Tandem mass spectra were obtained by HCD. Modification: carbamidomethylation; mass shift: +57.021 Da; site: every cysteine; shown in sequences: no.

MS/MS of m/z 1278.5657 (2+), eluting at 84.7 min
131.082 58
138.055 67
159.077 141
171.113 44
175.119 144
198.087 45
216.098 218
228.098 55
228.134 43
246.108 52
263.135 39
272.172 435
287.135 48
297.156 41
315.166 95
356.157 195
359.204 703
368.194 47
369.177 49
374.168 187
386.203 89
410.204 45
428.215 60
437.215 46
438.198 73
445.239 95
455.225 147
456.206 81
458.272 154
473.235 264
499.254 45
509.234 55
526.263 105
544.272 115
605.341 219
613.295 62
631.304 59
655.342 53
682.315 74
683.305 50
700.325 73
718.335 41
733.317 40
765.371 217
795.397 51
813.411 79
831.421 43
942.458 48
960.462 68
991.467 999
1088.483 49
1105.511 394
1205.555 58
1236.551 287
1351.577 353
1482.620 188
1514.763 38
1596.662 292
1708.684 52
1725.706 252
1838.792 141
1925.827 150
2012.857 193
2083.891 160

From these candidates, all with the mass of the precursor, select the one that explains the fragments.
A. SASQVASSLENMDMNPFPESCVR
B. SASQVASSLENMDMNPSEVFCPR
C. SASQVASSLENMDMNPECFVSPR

Candidate C, SASQVASSLENMDMNPECFVSPR.

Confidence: high
Matched peaks: y8 = 991.467; y3 = 359.204; y2 = 272.172; y9 = 1105.511; y11 = 1351.577; y13 = 1596.662; y10 = 1236.551; b5 = 473.235; y14 = 1725.706; y5 = 605.341; internal SQ = 216.098; y6 = 765.371; b4-H2O = 356.157; y17 = 2012.857; y12 = 1482.620; b4 = 374.168; y18 = 2083.891; y4 = 458.272; y16 = 1925.827; b5-H2O = 455.225; y1 = 175.119; b2 = 159.077; y15 = 1838.792; b6 = 544.272; b6-H2O = 526.263; internal SQV = 315.166; a5 = 445.239; internal ASQV = 386.203; b5-NH3 = 456.206; b9-H2O = 813.411; b8-H2O = 700.325; b10 = 960.462; b7-H2O = 613.295; b7 = 631.304; b12 = 1205.555; a2 = 131.082; b3-H2O = 228.098; b3 = 246.108; y14-NH3 = 1708.684; y9-NH3 = 1088.483; internal ASQ = 287.135; b10-H2O = 942.458; internal SQ-H2O = 198.087; internal VA = 171.113; internal QV = 228.134; b9 = 831.421; b8 = 718.335; internal SQV-H2O = 297.156